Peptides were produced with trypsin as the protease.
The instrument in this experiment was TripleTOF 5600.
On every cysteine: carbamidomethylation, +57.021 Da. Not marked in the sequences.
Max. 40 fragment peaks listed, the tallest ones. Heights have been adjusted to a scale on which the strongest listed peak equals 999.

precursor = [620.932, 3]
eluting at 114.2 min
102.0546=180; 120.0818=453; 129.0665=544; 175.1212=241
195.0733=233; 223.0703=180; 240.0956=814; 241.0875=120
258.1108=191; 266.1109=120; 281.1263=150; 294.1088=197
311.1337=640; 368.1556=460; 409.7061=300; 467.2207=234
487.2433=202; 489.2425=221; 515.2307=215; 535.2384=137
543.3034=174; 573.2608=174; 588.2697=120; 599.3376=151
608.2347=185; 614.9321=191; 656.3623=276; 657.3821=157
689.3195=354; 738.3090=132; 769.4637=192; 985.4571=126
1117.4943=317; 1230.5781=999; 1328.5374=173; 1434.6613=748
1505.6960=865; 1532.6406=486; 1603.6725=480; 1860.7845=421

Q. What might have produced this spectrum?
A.
1. EQAGFLS(ph)DDEEQTRR - near certain

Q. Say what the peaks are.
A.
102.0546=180 a1; 120.0818=453 imm(F); 129.0665=544 int(AG); 175.1212=241 y1
195.0733=233 unknown; 223.0703=180 unknown; 240.0956=814 b2-H2O; 241.0875=120 unknown
258.1108=191 b2; 266.1109=120 unknown; 281.1263=150 unknown; 294.1088=197 unknown
311.1337=640 b3-H2O; 368.1556=460 b4-H2O; 409.7061=300 y6(2+); 467.2207=234 y7(2+)
487.2433=202 unknown; 489.2425=221 unknown; 515.2307=215 b5-H2O; 535.2384=137 unknown
543.3034=174 y4-NH3; 573.2608=174 unknown; 588.2697=120 precursor-H3PO4(3+); 599.3376=151 unknown
608.2347=185 y9(2+); 614.9321=191 precursor-H2O(3+); 656.3623=276 unknown; 657.3821=157 unknown
689.3195=354 y11-H3PO4(2+); 738.3090=132 y11(2+); 769.4637=192 unknown; 985.4571=126 unknown
1117.4943=317 y9-H3PO4; 1230.5781=999 y10-H3PO4; 1328.5374=173 y10; 1434.6613=748 y12-H3PO4
1505.6960=865 y13-H3PO4; 1532.6406=486 y12; 1603.6725=480 y13; 1860.7845=421 precursor

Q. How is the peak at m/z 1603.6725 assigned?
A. The peak at m/z 1603.6725 belongs to y13, i.e. the last 13 residues (AGFLSDDEEQTRR), charge 1+.

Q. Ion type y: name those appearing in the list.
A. y1, y6, y7, y9, y10, y11, y12 and y13.